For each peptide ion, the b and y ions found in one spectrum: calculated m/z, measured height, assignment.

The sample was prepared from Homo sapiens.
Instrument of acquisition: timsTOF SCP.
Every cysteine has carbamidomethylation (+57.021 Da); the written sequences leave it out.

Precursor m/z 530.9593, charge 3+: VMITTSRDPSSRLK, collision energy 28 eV
231.116  10 b2,
344.200  12 b3,
344.211  27 y6++,
445.248  12 b4,
452.731  17 b8++,
503.330  21 y4,
523.291  16 y9++,
573.815  24 y10++,
590.362  11 y5,
624.339  100 y11++,
666.340  19 b12++,
680.881  80 y12++,
687.415  24 y6,
746.401  60 y13++,
802.442  11 y7,
904.456  10 b8

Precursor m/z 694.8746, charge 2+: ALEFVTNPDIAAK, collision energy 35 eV
289.187  37 y3,
314.171  100 b3,
402.271  33 y4,
461.239  49 b4,
560.308  32 b5,
614.351  81 y6,
661.356  27 b6,
728.394  56 y7,
775.398  16 b7,
829.441  78 y8,
928.510  75 y9,
987.478  29 b9,
1075.578  23 y10,
1100.562  12 b10,
1204.621  29 y11

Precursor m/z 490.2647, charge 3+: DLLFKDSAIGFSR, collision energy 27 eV
229.118  93 b2,
489.271  50 b4,
490.762  47 y9++,
564.296  65 y10++,
579.325  52 y5,
604.322  100 b11++,
620.838  61 y11++,
650.362  25 y6,
677.380  77 y12++,
732.393  44 b6,
737.394  37 y7,
819.425  39 b7,
852.421  45 y8,
890.462  30 b8,
980.516  19 y9,
1127.584  14 y10

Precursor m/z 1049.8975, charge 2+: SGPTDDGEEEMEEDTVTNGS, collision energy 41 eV
378.162  92 y4,
477.230  84 y5,
578.278  100 y6,
630.237  37 b7,
951.390  65 y9,
1017.364  46 b10,
1082.431  34 y10,
1148.405  18 b11,
1406.490  43 b13

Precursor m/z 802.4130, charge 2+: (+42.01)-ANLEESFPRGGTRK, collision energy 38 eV
228.098  50 b2,
404.262  100 y3,
518.305  55 y5,
686.299  51 b6,
1134.601  31 y10

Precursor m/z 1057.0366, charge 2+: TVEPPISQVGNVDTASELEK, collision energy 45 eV
276.155  100 y2,
330.166  95 b3,
389.239  59 y3,
427.219  53 b4,
524.271  56 b5,
605.314  92 y5,
637.356  75 b6,
676.351  58 y6,
724.388  54 b7,
777.399  41 y7,
852.446  38 b8,
892.426  8 y8,
951.515  51 b9,
991.494  26 y9,
1105.537  55 y10,
1162.559  68 y11,
1476.718  55 y14

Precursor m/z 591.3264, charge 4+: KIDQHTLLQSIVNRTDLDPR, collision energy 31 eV
272.172  100 y2,
357.213  27 b3,
362.193  74 b6++,
418.735  94 b7++,
475.277  72 b8++,
485.272  78 b4,
539.306  100 b9++,
543.289  85 y9++,
622.331  52 b5,
639.364  59 b11++,
707.376  46 y12++,
723.378  43 b6,
763.918  48 y13++,
820.460  54 y14++,
836.462  34 b7

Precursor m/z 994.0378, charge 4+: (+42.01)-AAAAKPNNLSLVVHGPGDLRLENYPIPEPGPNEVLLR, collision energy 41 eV
256.129  79 b3,
327.166  75 b4,
455.261  61 b5,
497.788  68 y9++,
547.304  48 b11++,
596.838  58 b12++,
610.835  65 y11++,
646.372  92 b13++,
714.902  74 b14++,
715.904  100 y13++,
743.412  49 b15++,
780.400  45 b8,
877.963  59 b18++,
893.484  45 b9,
975.520  45 y17++,
980.516  37 b10,
994.568  18 y9,
1123.611  65 y10,
1220.663  36 y11,
1273.174  54 y23++,
1291.737  52 b13

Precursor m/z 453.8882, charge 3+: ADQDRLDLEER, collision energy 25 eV
293.633  77 b5++,
304.162  66 y2,
315.130  56 b3,
407.688  62 b7++,
433.204  40 y3,
465.754  100 y7++,
523.267  55 y8++,
546.288  58 y4,
586.258  29 b5,
587.297  95 y9++,
644.810  93 y10++,
661.315  63 y5,
774.399  49 y6,
814.369  86 b7

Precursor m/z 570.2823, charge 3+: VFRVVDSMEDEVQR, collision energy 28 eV
303.178  75 y2,
358.708  46 b6++,
388.183  36 y6++,
402.224  100 b7++,
402.246  33 y3,
403.245  54 b3,
453.703  75 y7++,
467.744  59 b8++,
502.314  57 b4,
531.289  75 y4,
601.382  42 b5,
646.315  92 y5,
716.409  58 b6,
731.851  22 y12++,
775.358  40 y6,
803.441  62 b7,
805.386  39 y13++,
906.399  13 y7,
934.482  32 b8

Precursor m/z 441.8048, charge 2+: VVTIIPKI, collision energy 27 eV
260.197  43 y2,
300.192  46 b3,
357.250  75 y3,
413.276  43 b4,
470.334  100 y4,
583.418  40 y5,
684.465  50 y6,
751.508  29 b7,
783.534  26 y7